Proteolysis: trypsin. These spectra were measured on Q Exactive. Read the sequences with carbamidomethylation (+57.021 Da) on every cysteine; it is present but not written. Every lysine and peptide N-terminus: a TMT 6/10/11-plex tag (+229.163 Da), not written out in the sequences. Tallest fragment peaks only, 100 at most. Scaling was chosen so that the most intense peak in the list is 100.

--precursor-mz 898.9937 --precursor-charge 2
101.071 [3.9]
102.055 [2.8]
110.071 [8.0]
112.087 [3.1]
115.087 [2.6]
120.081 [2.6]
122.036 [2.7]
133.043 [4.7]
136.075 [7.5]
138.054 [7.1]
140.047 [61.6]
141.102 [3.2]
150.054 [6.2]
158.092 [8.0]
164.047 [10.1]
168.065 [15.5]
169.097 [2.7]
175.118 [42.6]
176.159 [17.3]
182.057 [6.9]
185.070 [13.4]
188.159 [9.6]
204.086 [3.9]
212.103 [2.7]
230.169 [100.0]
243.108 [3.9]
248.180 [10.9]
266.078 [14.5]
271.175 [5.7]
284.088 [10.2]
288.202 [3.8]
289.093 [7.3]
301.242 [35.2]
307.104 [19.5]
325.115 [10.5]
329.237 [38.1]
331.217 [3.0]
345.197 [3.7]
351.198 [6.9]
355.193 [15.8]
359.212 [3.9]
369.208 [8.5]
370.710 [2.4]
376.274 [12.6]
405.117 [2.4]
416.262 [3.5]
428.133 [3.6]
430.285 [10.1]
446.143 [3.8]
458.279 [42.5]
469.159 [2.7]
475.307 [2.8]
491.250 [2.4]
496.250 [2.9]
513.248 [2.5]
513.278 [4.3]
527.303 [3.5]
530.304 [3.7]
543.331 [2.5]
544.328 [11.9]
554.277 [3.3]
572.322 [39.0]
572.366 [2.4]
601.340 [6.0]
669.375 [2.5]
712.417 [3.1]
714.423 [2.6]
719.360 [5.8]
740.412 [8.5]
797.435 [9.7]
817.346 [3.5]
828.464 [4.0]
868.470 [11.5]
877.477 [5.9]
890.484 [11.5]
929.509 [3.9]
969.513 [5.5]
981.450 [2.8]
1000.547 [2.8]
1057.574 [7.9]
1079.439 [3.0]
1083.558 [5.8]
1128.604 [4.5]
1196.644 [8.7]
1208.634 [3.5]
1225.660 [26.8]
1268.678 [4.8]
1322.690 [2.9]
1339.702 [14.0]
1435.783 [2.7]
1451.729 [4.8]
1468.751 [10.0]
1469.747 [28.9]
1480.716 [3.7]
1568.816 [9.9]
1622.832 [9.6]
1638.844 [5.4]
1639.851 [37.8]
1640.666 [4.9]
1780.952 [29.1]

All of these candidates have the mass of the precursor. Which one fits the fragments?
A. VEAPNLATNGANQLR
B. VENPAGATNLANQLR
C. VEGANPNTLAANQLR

Answer: B, VENPAGATNLANQLR. b and y ion matches: 13 for A, 24 for B and 12 for C.

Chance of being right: 0.99
Marked peaks:
230.169 tag ion
175.118 y1
458.279 b2
572.322 b3
329.237 b1
301.242 a1
1225.660 y12
1339.702 y13
544.328 a3
890.484 precursor-NH3(2+)
868.470 b7
430.285 a2
1468.751 y14
797.435 b6
1196.644 b10
740.412 b5
158.092 y1-NH3
1057.574 y10
601.340 y5
1083.558 b9
271.175 y2-NH3
969.513 b8
1451.729 y14-NH3
1128.604 y11
513.278 y4-NH3
828.464 y7
101.071 imm. Q
929.509 y8
288.202 y2
530.304 y4
1208.634 y12-NH3
416.262 y3
712.417 a5
112.087 imm. R-NH3
1000.547 y9
102.055 imm. E
714.423 y6
669.375 b4